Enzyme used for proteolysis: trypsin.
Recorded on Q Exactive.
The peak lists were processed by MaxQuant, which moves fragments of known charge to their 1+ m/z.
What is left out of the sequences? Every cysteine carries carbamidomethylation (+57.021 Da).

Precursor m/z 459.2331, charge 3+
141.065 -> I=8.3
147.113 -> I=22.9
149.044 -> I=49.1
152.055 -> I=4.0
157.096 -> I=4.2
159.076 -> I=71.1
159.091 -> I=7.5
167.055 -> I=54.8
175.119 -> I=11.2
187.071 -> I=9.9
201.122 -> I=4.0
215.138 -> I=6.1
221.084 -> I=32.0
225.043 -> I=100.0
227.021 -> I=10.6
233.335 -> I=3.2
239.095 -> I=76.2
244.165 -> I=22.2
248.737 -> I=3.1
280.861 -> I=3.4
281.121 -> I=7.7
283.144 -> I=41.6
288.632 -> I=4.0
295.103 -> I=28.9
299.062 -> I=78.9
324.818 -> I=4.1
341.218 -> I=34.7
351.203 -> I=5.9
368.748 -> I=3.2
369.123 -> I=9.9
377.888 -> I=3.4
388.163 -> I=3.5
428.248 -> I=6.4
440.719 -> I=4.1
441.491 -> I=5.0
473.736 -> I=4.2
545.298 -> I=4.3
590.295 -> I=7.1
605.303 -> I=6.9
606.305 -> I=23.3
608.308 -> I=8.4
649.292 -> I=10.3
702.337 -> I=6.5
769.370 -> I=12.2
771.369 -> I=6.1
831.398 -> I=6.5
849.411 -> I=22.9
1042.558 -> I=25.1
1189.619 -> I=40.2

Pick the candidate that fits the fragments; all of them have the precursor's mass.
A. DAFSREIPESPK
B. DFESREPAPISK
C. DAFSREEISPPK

C; DAFSREEISPPK.

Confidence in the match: 99%
Fragment assignments:
147.113: y1
244.165: y2
341.218: y3
428.248: y4
1042.558: y9
1189.619: y10
187.071: b2
159.076: a2